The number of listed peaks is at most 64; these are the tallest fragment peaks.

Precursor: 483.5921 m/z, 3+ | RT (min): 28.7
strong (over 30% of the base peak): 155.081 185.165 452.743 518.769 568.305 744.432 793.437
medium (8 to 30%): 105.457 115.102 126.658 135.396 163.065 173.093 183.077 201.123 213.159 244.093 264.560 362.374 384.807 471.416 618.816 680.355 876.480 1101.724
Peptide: EALVDQIEKFEK
Conf.: 90%
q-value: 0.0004; Source protein: Prephenate dehydrogenase (CPZ25_013970, A0A4P9CC05); Measured neutral mass: 1447.754 Da
Explained peaks: 173.09 [a2], 183.08 [b2-H2O], 185.17 [internal LV-CO], 213.16 [internal LV], 244.09 [internal DQ], 452.74 [y7-NH3^2], 518.77 [y8^2], 568.31 [y9^2], 680.36 [y5], 793.44 [y6]

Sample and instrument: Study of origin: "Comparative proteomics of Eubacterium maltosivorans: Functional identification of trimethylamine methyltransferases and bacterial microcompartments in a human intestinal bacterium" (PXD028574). Organism(s): Eubacterium maltosivorans. Cell pellets were sonicated, reduced (DTT), denatured (urea), alkylated (acrylamide), cleaned up by PAC on speedbeads, trypsin-digested overnight; peptides analysed by nanoLC-MS/MS on an Orbitrap Exploris 480. Recorded for this sample: material: cells; medium: basal medium with 2.5 g/L peptone and 2.5 g/L yeast extract; time: late exponential phase. Proteolysis was carried out with trypsin. Peptides were fragmented with HCD and the spectra were recorded on Orbitrap Exploris 480.